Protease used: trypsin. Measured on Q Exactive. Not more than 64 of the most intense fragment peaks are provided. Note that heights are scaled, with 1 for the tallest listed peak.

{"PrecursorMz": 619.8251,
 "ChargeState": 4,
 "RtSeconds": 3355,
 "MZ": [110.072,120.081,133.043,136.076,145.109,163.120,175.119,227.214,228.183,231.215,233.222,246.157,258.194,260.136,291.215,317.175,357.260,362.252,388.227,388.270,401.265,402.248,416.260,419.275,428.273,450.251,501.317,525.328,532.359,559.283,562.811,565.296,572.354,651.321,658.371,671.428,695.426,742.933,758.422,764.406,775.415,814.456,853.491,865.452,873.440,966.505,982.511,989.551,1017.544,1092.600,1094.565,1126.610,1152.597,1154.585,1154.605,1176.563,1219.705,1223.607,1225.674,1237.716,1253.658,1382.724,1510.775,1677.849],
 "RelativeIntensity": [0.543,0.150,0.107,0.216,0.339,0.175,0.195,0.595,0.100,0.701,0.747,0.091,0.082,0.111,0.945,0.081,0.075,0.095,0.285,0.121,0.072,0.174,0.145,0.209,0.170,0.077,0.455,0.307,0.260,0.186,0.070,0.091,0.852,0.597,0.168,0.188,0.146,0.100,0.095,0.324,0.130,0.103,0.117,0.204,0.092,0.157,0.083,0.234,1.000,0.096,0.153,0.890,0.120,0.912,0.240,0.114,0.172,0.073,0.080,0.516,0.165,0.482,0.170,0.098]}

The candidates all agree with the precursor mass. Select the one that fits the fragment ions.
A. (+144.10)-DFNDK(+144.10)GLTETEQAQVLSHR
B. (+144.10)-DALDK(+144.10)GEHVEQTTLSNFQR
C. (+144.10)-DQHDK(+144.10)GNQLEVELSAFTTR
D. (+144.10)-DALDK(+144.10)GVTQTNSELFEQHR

Answer B: (+144.10)-DALDK(+144.10)GEHVEQTTLSNFQR.

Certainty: 99%
Interpreted peaks:
- b7, 1017.544
- a8, 1126.610
- int(ALDK(+144.10)), 572.354
- y5, 651.321
- imm. H, 110.072
- b10, 1382.724
- int(LDK(+144.10)), 501.317
- tag ion, 145.109
- y6, 764.406
- b8, 1154.605
- a7, 989.551
- y7, 865.452
- y1, 175.119
- b4, 559.283
- b11, 1510.775
- b9, 1253.658
- y8, 966.505
- y9, 1094.565
- imm. F, 120.081
- a3, 416.260
- b1, 260.136
- b5-17, 814.456
- a9, 1225.674
- y3, 450.251
- y10, 1223.607